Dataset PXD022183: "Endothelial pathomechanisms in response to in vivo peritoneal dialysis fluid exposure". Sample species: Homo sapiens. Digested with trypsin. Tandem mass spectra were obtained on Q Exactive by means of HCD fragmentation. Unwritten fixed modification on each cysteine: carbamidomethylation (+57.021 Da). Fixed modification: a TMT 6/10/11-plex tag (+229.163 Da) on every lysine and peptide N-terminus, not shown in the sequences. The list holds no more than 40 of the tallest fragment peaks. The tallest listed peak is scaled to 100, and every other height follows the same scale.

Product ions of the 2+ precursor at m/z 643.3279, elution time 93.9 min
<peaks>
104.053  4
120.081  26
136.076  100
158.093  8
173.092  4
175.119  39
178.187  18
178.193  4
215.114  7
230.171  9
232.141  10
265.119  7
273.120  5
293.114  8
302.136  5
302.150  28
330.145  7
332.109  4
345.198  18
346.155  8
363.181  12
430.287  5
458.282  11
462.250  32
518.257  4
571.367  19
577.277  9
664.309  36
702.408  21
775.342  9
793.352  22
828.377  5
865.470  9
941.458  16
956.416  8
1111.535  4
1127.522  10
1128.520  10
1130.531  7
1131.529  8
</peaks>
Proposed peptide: DILMYMDR
Assignment confidence: very high
Other candidates: none
Theoretical neutral mass: 1284.6409 Da; Precursor error: +0.3 ppm; Share of listed intensity explained: 47%; Cleavages seen: 6 of 7; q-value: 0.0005; Taxon: Homo sapiens; Observed mass: 1284.641 Da; Residues the ladder does not order: M6-D7
Assigned peaks: 104.053 is imm(M), 136.076 is imm(Y), 158.093 is y1-NH3, 175.119 is y1, 230.171 is intact tag, 273.120 is y2-NH3, 345.198 is b1, 430.287 is a2, 458.282 is b2, 571.367 is b3, 702.408 is b4, 828.377 is y6, 865.470 is b5, 941.458 is y7, 1111.535 is b7